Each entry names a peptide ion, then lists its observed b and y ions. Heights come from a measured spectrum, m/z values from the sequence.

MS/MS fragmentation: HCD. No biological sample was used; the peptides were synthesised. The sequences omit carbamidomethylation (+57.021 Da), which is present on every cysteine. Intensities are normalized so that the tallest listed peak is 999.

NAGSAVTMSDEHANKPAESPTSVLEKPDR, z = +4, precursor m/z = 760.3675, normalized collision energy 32
175.119 231 y1
186.087 731 b2
243.109 171 b3
258.150 37 y4(2+)
330.141 122 b4
379.214 37 y6(2+)
387.199 171 y3
401.178 85 b5
472.264 73 y8(2+)
500.246 61 b6
509.267 37 y14(3+)
515.294 195 y4
571.314 195 y10(2+)
601.294 49 b7
614.830 122 y11(2+)
644.336 183 y5
659.345 61 y18(3+)
702.359 97 y19(3+)
714.870 24 y13(2+)
728.327 49 b22(3+)
732.334 49 b8
740.701 37 y20(3+)
757.420 256 y6
763.396 402 y14(2+)
769.712 219 y21(3+)
813.392 292 y22(3+)
827.444 73 y15(2+)
847.075 999 y23(3+)
856.489 61 y7
880.097 524 y24(3+)
884.465 122 y16(2+)
903.776 317 y25(3+)
919.984 122 y17(2+)
932.787 134 y26(3+)
943.521 85 y8
951.794 451 y27(3+)
955.450 37 b28(3+)
988.513 110 y18(2+)
1044.568 97 y9
1053.035 73 y19(2+)
1110.548 73 y20(2+)
1141.621 256 y10
1154.064 158 y21(2+)
1219.584 97 y22(2+)
1228.653 122 y11
1270.108 183 y23(2+)
1319.642 37 y24(2+)
1357.696 37 y12

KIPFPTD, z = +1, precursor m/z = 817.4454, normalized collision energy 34
235.092 70 y2
242.186 20 b2
332.145 999 y3
479.214 110 y4
486.307 20 b4
576.266 200 y5
689.350 30 y6

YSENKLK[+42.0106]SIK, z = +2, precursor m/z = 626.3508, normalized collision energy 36
147.113 859 y1
251.103 410 b2
260.197 260 y2
347.229 569 y3
379.760 60 y6(2+)
380.145 50 b3
436.782 310 y7(2+)
494.188 70 b4
501.303 110 y8(2+)
517.334 859 y4
544.819 819 y9(2+)
622.283 50 b5
630.419 999 y5
735.367 220 b6
758.513 480 y6
872.556 589 y7
905.473 120 b7
992.505 100 b8
1001.599 390 y8
1088.631 460 y9

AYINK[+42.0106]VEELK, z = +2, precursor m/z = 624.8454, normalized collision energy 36
147.113 280 y1
235.108 999 b2
260.197 370 y2
348.192 60 b3
366.208 30 b6(2+)
389.239 210 y3
394.232 20 y6(2+)
451.253 20 y7(2+)
462.235 40 b4
507.795 20 y8(2+)
518.282 549 y4
617.350 609 y5
632.340 60 b5
787.456 400 y6
901.499 999 y7
1014.583 470 y8
1177.646 20 y9

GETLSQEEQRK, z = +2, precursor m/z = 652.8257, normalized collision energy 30
147.113 39 y1
187.071 235 b2
288.119 529 b3
303.214 78 y2
401.203 59 b4
409.212 20 y6(2+)
431.272 157 y3
452.728 235 y7(2+)
488.235 39 b5
509.270 274 y8(2+)
559.794 685 y9(2+)
624.315 39 y10(2+)
689.358 294 y5
817.416 313 y6
904.448 999 y7
1017.532 176 y8
1118.580 137 y9
1158.539 39 b10

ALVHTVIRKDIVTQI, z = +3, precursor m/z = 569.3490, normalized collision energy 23
132.102 739 y1
185.128 282 b2
260.160 163 y2
284.197 76 b3
361.208 141 y3
421.256 98 b4
522.303 22 b5
567.343 76 b10(2+)
621.372 22 b6
623.885 119 b11(2+)
643.396 109 y11(2+)
673.419 467 b12(2+)
711.925 413 y12(2+)
723.943 445 b13(2+)
761.459 456 y13(2+)
787.972 999 b14(2+)

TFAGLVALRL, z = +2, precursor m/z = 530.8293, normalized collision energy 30
249.123 450 b2
288.203 40 y2
320.160 90 b3
377.182 60 b4
401.287 50 y3
472.324 230 y4
490.266 30 b5
571.393 390 y5
684.477 90 y6
741.498 470 y7
812.535 999 y8
959.604 20 y9

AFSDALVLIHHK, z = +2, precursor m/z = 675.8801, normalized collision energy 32
147.113 110 y1
219.113 769 b2
284.172 589 y2
306.145 140 b3
421.172 150 b4
421.231 809 y3
430.279 30 y7(2+)
465.798 90 y8(2+)
492.209 200 b5
523.311 40 y9(2+)
534.315 410 y4
566.827 220 y10(2+)
605.293 170 b6
640.362 100 y11(2+)
647.399 879 y5
704.361 120 b7
746.467 999 y6
817.445 40 b8
859.551 609 y7
930.588 360 y8
1045.615 300 y9
1132.647 839 y10
1204.647 30 b11